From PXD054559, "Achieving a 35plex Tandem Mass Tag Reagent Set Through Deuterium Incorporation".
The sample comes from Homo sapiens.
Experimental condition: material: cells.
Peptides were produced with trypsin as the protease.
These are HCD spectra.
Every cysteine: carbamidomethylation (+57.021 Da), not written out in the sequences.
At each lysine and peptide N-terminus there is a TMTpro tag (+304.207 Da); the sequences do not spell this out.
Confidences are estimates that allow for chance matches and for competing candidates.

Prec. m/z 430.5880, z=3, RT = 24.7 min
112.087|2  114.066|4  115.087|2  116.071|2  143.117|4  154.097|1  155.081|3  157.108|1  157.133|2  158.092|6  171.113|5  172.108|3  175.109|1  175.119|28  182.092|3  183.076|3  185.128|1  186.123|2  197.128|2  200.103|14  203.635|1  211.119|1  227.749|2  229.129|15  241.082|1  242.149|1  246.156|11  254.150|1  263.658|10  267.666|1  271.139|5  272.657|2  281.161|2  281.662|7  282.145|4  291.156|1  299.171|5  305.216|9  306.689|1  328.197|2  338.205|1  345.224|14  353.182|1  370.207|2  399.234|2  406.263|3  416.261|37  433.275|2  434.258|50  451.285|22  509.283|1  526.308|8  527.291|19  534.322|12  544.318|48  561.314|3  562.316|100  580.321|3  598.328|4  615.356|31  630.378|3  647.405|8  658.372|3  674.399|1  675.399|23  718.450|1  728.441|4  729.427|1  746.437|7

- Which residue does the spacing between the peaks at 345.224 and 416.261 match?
  The step is 71.037; alanine (A) has residue mass 71.037 and matches it.

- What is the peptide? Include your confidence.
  {"EQLAQAVAR": "99%"}

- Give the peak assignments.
  112.087: immonium R-NH3 | 143.117: internal AV-CO | 157.108: y1-H2O | 157.133: internal LA-CO | 158.092: y1-NH3 | 171.113: internal AV | 172.108: internal AQ-CO | 175.119: y1 | 185.128: internal LA | 200.103: internal AQ | 229.129: y2-NH3 | 242.149: internal QL | 246.156: y2 | 271.139: internal AQA | 299.171: internal QAV | 305.216: tag ion | 328.197: y3-NH3 | 345.224: y3 | 370.207: internal AQAV | 399.234: y4-NH3 | 406.263: a1 | 416.261: y4 | 434.258: b1 | 527.291: y5-NH3 | 534.322: a2 | 544.318: y5 | 562.316: b2 | 598.328: y6-NH3 | 615.356: y6 | 647.405: a3 | 658.372: b3-NH3 | 675.399: b3 | 728.441: y7 | 746.437: b4

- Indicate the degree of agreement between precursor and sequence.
  Taking 430.5881 as the calculated m/z, the error equals -0.2 ppm.

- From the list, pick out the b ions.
  b1, b2, b3 and b4.

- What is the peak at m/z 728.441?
  The peak at m/z 728.441 is the ion y7, which here means the last 7 residues (LAQAVAR), charge 1+.